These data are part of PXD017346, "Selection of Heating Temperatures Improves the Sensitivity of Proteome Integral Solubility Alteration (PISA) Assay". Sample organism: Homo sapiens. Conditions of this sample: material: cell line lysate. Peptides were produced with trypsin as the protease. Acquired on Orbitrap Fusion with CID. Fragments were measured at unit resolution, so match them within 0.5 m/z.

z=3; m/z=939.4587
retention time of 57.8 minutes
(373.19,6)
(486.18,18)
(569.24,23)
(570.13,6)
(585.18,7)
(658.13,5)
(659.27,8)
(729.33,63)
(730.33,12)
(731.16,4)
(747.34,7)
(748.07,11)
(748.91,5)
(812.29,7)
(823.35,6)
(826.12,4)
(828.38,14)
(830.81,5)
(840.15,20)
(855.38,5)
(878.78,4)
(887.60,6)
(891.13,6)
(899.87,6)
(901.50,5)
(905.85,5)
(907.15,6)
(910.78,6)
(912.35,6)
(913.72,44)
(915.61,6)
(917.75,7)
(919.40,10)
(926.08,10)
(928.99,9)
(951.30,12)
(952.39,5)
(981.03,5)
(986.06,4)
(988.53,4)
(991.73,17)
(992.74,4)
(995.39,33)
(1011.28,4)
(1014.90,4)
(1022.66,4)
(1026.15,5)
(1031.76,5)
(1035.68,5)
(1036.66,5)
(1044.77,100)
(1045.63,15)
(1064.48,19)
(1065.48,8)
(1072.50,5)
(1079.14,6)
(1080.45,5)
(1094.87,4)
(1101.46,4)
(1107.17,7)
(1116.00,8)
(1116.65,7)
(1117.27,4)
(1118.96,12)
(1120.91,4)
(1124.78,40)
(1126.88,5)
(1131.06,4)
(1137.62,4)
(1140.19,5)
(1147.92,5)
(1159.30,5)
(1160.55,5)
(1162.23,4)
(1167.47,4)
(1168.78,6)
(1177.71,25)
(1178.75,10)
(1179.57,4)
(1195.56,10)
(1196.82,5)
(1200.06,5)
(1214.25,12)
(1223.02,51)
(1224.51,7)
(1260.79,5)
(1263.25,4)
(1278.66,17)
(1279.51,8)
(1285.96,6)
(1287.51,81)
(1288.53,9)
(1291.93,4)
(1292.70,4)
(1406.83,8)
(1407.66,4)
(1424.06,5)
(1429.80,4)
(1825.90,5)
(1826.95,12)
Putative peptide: [TMT6plex]-SQTIYEIIDNSQGFYVC[Carbamidomethyl]PVEPQ
Estimated confidence: secure
Formula: C123[13C]4H191N28[15N]O41S | Precursor error: -1.2 ppm | Cleavages seen: 14 of 21 | Protein: Phosphoserine aminotransferase (PSAT1, Q9Y617) | Taxon: Homo sapiens | Precursor neutral mass: 2815.354 Da | Cleavage: one end was not made by the enzyme
Marked peaks:
  1044.77 b16++
  1287.51 b20++
  729.33 y6
  1223.02 b19++
  913.72 b14++
  1124.78 b17++
  995.39 b15++
  1177.71 b8
  569.24 y5
  840.15 b13++
  1064.48 b7
  991.73 y8
  828.38 y7
  951.30 b6
  730.33 y6 isotope
  1195.56 y10
  1178.75 b8 isotope
  659.27 b4
  1116.00 b17-H2O++ or b17-NH3++
  1406.83 b10
  1065.48 b7 isotope
  747.34 b11++
  373.19 y3
  570.13 y5 isotope
  1825.90 b14
  952.39 b6 isotope
  992.74 y8 isotope
  1407.66 b10 isotope